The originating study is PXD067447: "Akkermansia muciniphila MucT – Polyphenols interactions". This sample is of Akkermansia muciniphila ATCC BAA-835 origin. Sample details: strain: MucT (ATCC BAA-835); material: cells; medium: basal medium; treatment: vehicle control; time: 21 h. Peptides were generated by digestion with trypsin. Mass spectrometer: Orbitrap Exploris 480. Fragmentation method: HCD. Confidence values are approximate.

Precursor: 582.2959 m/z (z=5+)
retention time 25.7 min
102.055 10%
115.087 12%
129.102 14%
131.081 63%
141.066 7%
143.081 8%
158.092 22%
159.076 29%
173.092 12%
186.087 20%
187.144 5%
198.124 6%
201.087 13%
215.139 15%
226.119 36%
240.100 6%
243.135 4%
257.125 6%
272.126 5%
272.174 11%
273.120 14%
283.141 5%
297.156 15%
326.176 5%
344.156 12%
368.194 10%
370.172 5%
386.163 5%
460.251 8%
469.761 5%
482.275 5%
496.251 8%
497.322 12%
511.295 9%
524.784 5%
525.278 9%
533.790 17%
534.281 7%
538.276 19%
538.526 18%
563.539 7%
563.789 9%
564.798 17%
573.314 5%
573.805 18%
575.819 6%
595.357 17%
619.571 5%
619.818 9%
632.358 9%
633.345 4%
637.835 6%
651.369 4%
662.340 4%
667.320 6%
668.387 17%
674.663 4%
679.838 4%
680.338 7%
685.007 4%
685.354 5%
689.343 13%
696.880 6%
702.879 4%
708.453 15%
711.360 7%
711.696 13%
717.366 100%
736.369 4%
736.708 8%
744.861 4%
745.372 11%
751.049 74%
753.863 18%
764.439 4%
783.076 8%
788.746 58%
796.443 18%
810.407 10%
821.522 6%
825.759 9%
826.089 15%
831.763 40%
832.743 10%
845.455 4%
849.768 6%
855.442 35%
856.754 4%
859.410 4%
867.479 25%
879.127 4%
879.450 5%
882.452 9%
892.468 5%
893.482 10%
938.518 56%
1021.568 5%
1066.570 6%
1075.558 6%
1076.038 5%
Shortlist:
1. SANAAEITPSRSSNEELEKELNRYAK - 0.99
Modified residues: none; Chemical formula: C121H199N37O46; Precursor error: +2.1 ppm; Cleavages seen: 15 of 25; Protein: Uncharacterized protein (Amuc_1100, B2UR41); Residues: 52-77; Measured neutral mass: 2906.443 Da; Residues the ladder does not order: S1-A2, S10-E15, N22-K26
Annotation: 651.369 [y5] | 326.176 [y5^2] | 764.439 [y6] | 893.482 [y7] | 1021.568 [y8] | 511.295 [y8^2] | 575.819 [y9^2] | 632.358 [y10^2] | 696.880 [y11^2] | 685.007 [y17^3] | 1075.558 [y18^2] | 717.366 [y18^3] | 751.049 [y19^3] | 788.746 [y20^3] | 831.763 [y21^3] | 855.442 [y22^3] | 879.127 [y23^3] | 159.076 [b2] | 273.120 [b3] | 344.156 [b4] | 129.102 [y1-H2O] | 141.066 [b2-H2O] | 131.081 [a2] | 257.125 [internal ANA] | 272.126 [internal AAE] | 102.055 [imm(E)]
Further peaks fit a co-eluting peptide: PRDIIILECTEAKAEGKPTSR (4+), giving 460.251 [y4] | 482.275 [b4] | 595.357 [b5] | 821.522 [b7] | 845.455 [y8]